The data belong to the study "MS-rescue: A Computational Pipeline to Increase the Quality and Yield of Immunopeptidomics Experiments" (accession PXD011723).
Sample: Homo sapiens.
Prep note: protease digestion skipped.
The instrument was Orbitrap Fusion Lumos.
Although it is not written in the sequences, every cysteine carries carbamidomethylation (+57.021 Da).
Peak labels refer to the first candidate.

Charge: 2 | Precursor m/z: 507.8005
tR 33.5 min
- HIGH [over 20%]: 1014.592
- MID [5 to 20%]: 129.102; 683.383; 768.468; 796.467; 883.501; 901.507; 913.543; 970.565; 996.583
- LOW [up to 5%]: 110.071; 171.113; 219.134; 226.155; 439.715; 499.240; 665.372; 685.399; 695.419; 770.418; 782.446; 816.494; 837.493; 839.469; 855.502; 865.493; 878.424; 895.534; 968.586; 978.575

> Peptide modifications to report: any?
Negative.

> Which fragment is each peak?
219.134 = y(2), 816.494 = y(7), 913.543 = y(8), 683.383 = b(6), 796.467 = b(7), 883.501 = b(8), 895.534 = y(8)-H2O, 665.372 = b(6)-H2O, 865.493 = b(8)-H2O, 171.113 = a(2), 768.468 = a(7), 855.502 = a(8), 1014.592 = prec, 695.419 = internal PARKEI

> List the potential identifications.
TPARKEISL - very high, 99%

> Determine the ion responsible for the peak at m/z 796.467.
The identity of the m/z 796.467 peak is b(7): the first 7 residues (TPARKEI), charge 1+.

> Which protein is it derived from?
SUMO-interacting motif-containing protein 1 (SIMC1, Q8NDZ2), residues 397 to 405.

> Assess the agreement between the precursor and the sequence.
The deviation from the calculated m/z of 507.8007 is -0.5 ppm.